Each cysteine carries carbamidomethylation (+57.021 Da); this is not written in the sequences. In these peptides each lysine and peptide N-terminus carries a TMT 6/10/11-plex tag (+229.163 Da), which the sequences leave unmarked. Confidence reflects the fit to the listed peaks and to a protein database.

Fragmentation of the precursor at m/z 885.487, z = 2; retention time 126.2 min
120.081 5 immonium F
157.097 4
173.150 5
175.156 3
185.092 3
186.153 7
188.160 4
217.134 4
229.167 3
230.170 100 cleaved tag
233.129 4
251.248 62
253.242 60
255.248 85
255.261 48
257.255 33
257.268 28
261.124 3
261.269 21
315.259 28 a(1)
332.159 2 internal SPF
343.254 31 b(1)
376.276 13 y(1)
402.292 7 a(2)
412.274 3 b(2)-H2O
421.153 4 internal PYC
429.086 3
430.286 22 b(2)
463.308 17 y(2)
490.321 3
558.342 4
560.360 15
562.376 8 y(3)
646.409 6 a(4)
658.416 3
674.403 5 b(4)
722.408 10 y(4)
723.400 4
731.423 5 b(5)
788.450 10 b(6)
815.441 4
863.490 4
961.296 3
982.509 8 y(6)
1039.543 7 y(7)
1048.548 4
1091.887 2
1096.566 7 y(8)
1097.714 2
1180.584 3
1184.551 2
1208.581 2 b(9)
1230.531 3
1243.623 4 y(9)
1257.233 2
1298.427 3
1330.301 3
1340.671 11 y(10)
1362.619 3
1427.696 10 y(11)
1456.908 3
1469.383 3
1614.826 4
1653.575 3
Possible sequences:
1. ISPFGGPYCVSK | confident, 99%
PTMs: only the fixed ones
Molecular formula: C76[13C]8H130N16[15N]2O21S
Monoisotopic mass: 1768.9588 Da
Share of listed intensity explained: 42%
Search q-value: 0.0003
Species: Cyprinodon variegatus
Neutral mass: 1768.959 Da
Stretches of unproven order: P7-Y8

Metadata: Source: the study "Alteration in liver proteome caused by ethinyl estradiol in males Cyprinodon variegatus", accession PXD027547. The sample analysed here came from Cyprinodon variegatus. Experimental condition: run type: fraction series; material: liver; sex: male; TMT mix: 5 ethinyl estradiol 100 ng/L pools and 5 solvent control (DMSO) pools; time: 7 days exposure. Enzymatic digestion was performed using trypsin. Measured on LTQ Orbitrap Elite.